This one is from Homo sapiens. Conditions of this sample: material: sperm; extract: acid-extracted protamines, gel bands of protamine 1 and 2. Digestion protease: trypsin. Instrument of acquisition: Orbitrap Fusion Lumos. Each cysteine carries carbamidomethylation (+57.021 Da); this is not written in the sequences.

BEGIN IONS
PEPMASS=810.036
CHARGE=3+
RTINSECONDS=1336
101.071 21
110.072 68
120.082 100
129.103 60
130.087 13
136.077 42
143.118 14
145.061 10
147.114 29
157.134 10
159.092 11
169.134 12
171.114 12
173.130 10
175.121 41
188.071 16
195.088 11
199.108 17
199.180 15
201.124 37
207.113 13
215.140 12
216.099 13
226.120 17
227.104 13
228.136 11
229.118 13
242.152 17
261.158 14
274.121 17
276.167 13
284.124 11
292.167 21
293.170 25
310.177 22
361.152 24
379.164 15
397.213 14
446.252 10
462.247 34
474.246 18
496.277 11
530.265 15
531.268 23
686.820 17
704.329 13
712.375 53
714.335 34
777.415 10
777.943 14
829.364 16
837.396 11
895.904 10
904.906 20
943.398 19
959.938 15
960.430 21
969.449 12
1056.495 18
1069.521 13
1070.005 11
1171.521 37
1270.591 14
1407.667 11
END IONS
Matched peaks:
- y1 +R, 175.12
- y2 +T, 276.17
- y3 +W, 462.25
- y5 +HD, 714.34
- y6 +D, 829.36
- y7 +N, 943.40
- y8 +I, 1056.50
- y9 +D, 1171.52
- y10 +V, 1270.59
- y11 +H, 1407.67
- y11^2, 704.33
- y14^2 +HTY, 904.91
- b2 +GS, 145.06
- b4 +FS, 379.16
- b12^2, 686.82
- y14-H2O^2, 895.90
- y15-H2O^2, 959.94
- y15-NH3^2, 960.43
- b3-H2O, 274.12
- b4-H2O, 361.15
- b5-H2O, 474.25
- SI-CO internal, 173.13
- SI internal, 201.12
- IN internal, 228.14
- DI internal, 229.12
- IQ internal, 242.15
- Q immonium, 101.07
- H immonium, 110.07
- F immonium, 120.08
- Y immonium, 136.08
- W immonium, 159.09
First choice: GSFSIQHTYHVDINDHDWTR
ID confidence: fairly high, 90%
Mods: none; Theoretical neutral mass: 2427.0992 Da; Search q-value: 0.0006; From protein: Semenogelin-2 (SEMG2, Q02383); Position in protein: 61-80; Organism: Homo sapiens; Precursor neutral mass: 2427.086 Da